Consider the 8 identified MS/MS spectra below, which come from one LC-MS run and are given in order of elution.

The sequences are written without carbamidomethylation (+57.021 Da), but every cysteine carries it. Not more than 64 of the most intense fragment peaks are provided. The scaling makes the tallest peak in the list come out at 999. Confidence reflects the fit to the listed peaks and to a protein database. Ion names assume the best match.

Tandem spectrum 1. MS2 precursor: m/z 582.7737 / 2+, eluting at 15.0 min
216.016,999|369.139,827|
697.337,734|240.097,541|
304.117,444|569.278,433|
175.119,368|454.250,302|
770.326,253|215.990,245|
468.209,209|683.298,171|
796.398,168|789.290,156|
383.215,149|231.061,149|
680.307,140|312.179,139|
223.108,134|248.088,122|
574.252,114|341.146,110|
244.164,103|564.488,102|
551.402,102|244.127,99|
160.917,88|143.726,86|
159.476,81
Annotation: {"175.119": "y1 +R", "312.179": "y2 +H", "383.215": "y3 +A", "454.250": "y4 +A", "569.278": "y5 +D", "697.337": "y6 +Q", "796.398": "y7 +V", "240.097": "b2 +[-17.0265]-QQ", "369.139": "b3 +E", "468.209": "b4 +V", "680.307": "y6-NH3", "341.146": "a3"}
Candidate: [-17.0265]-QQEVQDAAHR
Match probability: 0.99
Species: Bos taurus
Precursor neutral mass: 1163.533 Da
Order not shown by the fragments: Q1-Q2

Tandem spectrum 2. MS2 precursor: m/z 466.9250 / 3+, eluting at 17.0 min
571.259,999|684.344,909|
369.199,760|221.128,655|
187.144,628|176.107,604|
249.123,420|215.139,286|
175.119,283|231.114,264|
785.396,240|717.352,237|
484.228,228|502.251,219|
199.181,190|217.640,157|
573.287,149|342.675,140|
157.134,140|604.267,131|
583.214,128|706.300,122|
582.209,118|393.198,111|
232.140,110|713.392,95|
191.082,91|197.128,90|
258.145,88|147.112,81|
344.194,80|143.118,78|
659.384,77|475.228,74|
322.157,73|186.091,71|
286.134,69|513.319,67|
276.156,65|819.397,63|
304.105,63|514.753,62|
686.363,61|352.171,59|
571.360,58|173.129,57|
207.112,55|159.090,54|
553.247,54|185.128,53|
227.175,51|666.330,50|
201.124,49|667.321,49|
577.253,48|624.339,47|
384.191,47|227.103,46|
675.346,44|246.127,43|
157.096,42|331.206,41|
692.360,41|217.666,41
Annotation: {"147.112": "y1 +K", "276.156": "y2 +E", "502.251": "y4 +PE", "573.287": "y5 +A", "686.363": "y6 +I", "513.319": "b4", "713.392": "b6 +AE", "258.145": "y2-H2O"}
Candidate: RKLDAEIAPEEK
Match probability: 0.90
Species: Bos taurus
Precursor neutral mass: 1397.753 Da
Order not shown by the fragments: R1-D4, A5-E6, P9-E10

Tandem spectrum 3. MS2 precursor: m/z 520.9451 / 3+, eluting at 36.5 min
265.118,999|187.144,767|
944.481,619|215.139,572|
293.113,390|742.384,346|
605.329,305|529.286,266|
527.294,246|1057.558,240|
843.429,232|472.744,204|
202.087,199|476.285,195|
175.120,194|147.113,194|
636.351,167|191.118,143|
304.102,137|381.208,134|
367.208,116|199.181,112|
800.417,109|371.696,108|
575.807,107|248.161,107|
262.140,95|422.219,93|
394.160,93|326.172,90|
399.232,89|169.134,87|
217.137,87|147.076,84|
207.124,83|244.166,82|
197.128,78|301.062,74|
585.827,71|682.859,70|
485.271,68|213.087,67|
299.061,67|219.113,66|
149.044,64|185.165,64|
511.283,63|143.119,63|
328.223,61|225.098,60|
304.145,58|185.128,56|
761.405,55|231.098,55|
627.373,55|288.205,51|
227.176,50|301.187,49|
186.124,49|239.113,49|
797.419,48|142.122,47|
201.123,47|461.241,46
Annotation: {"147.113": "y1 +K", "248.161": "y2 +T", "800.417": "y6", "399.232": "b3 +REI", "527.294": "b4 +Q", "761.405": "b6 +PH", "381.208": "b6²⁺", "511.283": "b8²⁺ +FL", "575.807": "b9²⁺ +E", "191.118": "b3-H2O²⁺"}
Candidate: REIQPHFLEYTK
Match probability: 0.90
Precursor neutral mass: 1559.813 Da
Order not shown by the fragments: R1-I3, P5-H6, F7-L8

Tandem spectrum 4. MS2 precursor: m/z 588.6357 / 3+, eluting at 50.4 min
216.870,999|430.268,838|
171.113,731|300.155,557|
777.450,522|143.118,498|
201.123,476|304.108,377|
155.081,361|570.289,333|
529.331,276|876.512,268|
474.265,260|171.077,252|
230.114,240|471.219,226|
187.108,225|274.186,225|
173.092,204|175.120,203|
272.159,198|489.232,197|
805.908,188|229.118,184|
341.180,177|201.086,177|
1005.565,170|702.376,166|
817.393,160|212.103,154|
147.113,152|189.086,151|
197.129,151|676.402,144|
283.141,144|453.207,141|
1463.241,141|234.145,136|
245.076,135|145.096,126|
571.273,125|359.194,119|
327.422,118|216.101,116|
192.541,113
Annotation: {"175.120": "y1 +R", "274.186": "y2 +V", "474.265": "y4 +AE", "702.376": "y6 +LD", "155.081": "b2 +GP"}
Candidate: GPPGLHSTSLDLDAEVR
Match probability: 0.90
Species: Bos taurus
Precursor neutral mass: 1762.885 Da
Order not shown by the fragments: G1-P2, P3-D11, L12-D13, A14-E15

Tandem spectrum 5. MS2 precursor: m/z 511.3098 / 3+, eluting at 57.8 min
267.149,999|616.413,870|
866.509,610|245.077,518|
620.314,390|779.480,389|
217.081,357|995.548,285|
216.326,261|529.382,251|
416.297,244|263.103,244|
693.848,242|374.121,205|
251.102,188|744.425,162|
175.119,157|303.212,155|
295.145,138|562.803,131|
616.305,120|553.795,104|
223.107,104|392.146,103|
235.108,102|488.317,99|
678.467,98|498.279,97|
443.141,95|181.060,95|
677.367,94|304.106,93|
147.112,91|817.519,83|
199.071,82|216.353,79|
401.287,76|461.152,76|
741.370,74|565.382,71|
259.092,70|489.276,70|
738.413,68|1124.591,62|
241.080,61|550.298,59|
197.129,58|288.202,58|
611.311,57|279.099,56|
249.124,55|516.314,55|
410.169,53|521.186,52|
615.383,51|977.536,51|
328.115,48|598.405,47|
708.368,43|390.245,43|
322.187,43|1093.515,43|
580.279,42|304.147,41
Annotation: {"175.119": "y1 +R", "741.370": "y6", "565.382": "b5", "678.467": "b6 +I"}
Candidate: RVLPVILPPM[+15.9949]PQR
Match probability: 0.90
Species: Bos taurus
Precursor neutral mass: 1530.908 Da
Order not shown by the fragments: R1-V5, P8-Q12
Likely also present: FFDEESYSLLRK (3+), giving y1 147.112, b2 295.145, y2 303.212, b3 410.169, y3 416.297, y4 529.382, y5 616.413, y6 779.480, y7 866.509, y8 995.548, y9 1124.591

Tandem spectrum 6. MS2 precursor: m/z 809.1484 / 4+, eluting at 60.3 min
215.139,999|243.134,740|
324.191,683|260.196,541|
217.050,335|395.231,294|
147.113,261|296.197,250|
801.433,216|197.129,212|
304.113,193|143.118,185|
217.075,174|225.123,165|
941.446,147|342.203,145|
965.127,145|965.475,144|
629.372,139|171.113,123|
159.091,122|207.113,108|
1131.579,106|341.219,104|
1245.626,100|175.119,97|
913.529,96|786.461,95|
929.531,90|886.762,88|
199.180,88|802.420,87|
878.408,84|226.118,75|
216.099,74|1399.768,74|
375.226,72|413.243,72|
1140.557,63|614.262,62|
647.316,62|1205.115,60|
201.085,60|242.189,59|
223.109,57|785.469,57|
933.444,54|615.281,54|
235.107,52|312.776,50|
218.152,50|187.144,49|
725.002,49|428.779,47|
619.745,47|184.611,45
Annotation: {"147.113": "y1 +K", "260.196": "y2 +I", "375.226": "y3 +D", "801.433": "y7", "929.531": "y8 +K", "1131.579": "y10 +SD", "1245.626": "y11 +N", "965.475": "y17²⁺", "1140.557": "y20²⁺ +PRP", "886.762": "y23³⁺ +SQY", "243.134": "b2 +EL", "342.203": "b3 +V", "413.243": "b4 +A", "225.123": "b2-H2O", "324.191": "b3-H2O", "395.231": "b4-H2O", "215.139": "a2", "143.118": "int VA-CO", "171.113": "int VA", "207.113": "int AY-CO", "216.099": "int SQ", "226.118": "int PQ", "235.107": "int AY", "159.091": "imm(W)"}
Candidate: ELVAYSQYPRPADSPQWNSDKPSLEDIK
Match probability: 0.90
Species: Bos taurus
Precursor neutral mass: 3232.564 Da
Order not shown by the fragments: E1-L2, S6-Y8, P9-P11, A12-W17, S19-D20, P22-E25

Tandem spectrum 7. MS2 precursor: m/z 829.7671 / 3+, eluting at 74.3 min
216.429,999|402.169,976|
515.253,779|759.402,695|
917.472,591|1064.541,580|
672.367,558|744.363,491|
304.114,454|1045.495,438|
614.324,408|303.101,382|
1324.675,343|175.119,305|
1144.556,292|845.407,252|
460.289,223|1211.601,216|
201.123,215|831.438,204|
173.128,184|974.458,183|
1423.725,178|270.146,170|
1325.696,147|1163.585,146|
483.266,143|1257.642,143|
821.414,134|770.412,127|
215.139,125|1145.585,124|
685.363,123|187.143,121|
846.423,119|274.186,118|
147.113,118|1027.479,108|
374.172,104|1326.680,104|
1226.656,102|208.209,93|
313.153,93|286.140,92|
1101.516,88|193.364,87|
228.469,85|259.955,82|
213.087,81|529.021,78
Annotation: {"175.119": "y1 +R", "460.289": "y4 +ATI", "672.367": "y6 +PD", "759.402": "y7 +S", "917.472": "y9 +SA", "1064.541": "y10 +F", "1163.585": "y11 +V", "201.123": "b2 +VT", "770.412": "b7", "1211.601": "b11", "1324.675": "b12 +L", "1145.585": "y11-H2O", "270.146": "b3-H2O", "173.128": "a2", "313.153": "int PSQ"}
Candidate: VTSVVFHPSQELVFSASPDATIR
Match probability: 0.90
Species: Bos taurus
Precursor neutral mass: 2486.279 Da
Order not shown by the fragments: V1-T2, S3-H7, P8-E11, S15-A16, P18-D19, A20-I22

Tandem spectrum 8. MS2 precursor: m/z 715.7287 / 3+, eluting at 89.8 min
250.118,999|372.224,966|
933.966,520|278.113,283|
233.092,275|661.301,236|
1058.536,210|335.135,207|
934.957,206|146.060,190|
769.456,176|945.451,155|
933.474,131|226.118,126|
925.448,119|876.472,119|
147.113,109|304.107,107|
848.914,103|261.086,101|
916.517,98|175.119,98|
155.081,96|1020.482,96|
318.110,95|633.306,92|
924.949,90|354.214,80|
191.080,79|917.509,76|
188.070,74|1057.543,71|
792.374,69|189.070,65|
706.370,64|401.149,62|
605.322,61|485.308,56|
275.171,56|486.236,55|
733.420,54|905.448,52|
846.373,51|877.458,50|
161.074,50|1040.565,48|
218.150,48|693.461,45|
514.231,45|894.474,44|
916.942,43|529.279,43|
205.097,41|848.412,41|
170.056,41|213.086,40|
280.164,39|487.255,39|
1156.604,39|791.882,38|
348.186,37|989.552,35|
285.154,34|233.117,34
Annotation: {"147.113": "y1 +K", "348.186": "y4 +GSG", "605.322": "y7 +GIS", "706.370": "y8 +T", "876.472": "y10 +GL", "989.552": "y11 +I", "894.474": "b8", "1057.543": "b9 +Y", "529.279": "b9²⁺", "1156.604": "b10 +V", "877.458": "b8-NH3"}
Candidate: RPELPPGFYVIGLTGISGSGK
Match probability: 0.90
Species: Bos taurus
Precursor neutral mass: 2144.164 Da
Order not shown by the fragments: R1-F8, G12-L13, G15-S17, G18-G20

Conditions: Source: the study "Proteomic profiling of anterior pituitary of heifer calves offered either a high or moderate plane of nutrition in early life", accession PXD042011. The sample is from Bos taurus. Proteolytic enzyme: trypsin. Precursors were fragmented using HCD; instrument: Q Exactive HF.